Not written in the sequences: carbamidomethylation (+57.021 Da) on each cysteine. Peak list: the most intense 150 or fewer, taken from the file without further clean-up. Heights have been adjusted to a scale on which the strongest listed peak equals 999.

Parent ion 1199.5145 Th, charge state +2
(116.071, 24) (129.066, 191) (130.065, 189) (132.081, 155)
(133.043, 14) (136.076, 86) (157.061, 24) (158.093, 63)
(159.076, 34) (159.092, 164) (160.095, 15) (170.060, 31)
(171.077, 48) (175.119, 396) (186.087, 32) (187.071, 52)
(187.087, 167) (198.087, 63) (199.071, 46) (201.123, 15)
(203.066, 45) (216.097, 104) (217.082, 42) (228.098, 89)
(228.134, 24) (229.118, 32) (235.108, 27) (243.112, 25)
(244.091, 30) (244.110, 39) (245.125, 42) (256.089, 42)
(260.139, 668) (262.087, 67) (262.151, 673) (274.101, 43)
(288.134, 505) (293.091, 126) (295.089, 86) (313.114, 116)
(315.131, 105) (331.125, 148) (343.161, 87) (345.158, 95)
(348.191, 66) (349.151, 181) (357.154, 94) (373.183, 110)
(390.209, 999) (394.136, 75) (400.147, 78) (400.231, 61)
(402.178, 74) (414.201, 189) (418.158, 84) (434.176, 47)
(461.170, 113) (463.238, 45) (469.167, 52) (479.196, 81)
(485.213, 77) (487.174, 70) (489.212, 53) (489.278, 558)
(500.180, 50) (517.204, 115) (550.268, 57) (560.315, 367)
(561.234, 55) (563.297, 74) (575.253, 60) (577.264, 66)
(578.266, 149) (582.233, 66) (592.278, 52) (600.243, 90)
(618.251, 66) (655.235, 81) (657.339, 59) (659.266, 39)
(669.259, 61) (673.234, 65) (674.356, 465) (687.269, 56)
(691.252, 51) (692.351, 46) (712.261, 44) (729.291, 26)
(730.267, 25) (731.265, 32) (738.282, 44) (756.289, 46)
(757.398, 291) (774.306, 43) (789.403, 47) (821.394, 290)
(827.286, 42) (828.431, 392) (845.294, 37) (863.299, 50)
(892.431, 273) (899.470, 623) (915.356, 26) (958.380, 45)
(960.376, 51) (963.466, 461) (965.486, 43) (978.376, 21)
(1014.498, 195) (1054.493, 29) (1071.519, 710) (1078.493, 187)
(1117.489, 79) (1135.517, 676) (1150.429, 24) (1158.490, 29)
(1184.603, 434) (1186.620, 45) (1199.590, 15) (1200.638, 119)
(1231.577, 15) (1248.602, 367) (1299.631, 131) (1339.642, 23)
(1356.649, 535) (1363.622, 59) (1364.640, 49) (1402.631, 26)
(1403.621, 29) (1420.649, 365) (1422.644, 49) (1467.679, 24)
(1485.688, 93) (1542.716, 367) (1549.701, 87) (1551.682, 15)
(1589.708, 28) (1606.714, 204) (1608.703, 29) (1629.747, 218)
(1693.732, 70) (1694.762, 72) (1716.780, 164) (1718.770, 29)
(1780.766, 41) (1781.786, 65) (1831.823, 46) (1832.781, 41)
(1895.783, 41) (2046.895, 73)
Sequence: TWGGTDSSGEGDLGDAAM(ox)NAVQSR (near certain, 99%)
Error: +0.2 ppm
Bonds covered: 21 of 23
Order not fixed by the main ion series: T1-W2, T5-D6
Marked peaks: {"175.119": "y(1)", "262.151": "y(2)", "390.209": "y(3)", "489.278": "y(4)", "560.315": "y(5)", "674.356": "y(6)", "821.394": "y(7)", "892.431": "y(8)", "963.466": "y(9)", "1078.493": "y(10)", "1135.517": "y(11)", "1248.602": "y(12)", "1363.622": "y(13)", "1420.649": "y(14)", "1549.701": "y(15)", "1606.714": "y(16)", "1693.732": "y(17)", "1780.766": "y(18)", "288.134": "b(2)", "345.158": "b(3)", "402.178": "b(4)", "618.251": "b(6)", "978.376": "b(10)", "1150.429": "b(12)", "158.093": "y(1)-NH3", "245.125": "y(2)-NH3", "373.183": "y(3)-NH3", "757.398": "y(7)-CH4SO", "828.431": "y(8)-CH4SO", "899.470": "y(9)-CH4SO", "1014.498": "y(10)-CH4SO", "1071.519": "y(11)-CH4SO", "1184.603": "y(12)-CH4SO", "1231.577": "y(12)-NH3", "1299.631": "y(13)-CH4SO", "1356.649": "y(14)-CH4SO", "1402.631": "y(14)-H2O", "1403.621": "y(14)-NH3", "1485.688": "y(15)-CH4SO", "1542.716": "y(16)-CH4SO", "1629.747": "y(17)-CH4SO", "1716.780": "y(18)-CH4SO", "2046.895": "y(22)-CH4SO", "485.213": "b(5)-H2O", "600.243": "b(6)-H2O", "687.269": "b(7)-H2O", "774.306": "b(8)-H2O", "960.376": "b(10)-H2O", "260.139": "a(2)", "159.076": "GT internal", "186.087": "NA internal", "187.071": "GE internal", "198.087": "QS-H2O internal", "199.071": "TD-H2O internal", "201.123": "DL-CO internal", "203.066": "DS internal", "216.097": "QS internal", "217.082": "TD internal", "228.134": "VQ internal", "229.118": "DL internal", "244.091": "GEG internal", "244.110": "WG internal", "262.087": "M(ox)N internal", "274.101": "GTD internal", "315.131": "GDAA internal", "331.125": "GGTD internal", "343.161": "GDLG internal", "159.092": "immonium W", "160.095": "immonium W+i"}

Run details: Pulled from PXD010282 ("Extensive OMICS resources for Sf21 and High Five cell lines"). Species in the dataset: Spodoptera frugiperda and Trichoplusia ni. Experimental condition: strain: Sf21; material: cells; extract: tryptic peptides, high pH reversed-phase prefractionated; method: MaxQuant Andromeda peak list, HCD FTMS. For digestion, trypsin was used. Processing: isotope clusters collapsed and converted to charge 1; other peaks left as measured.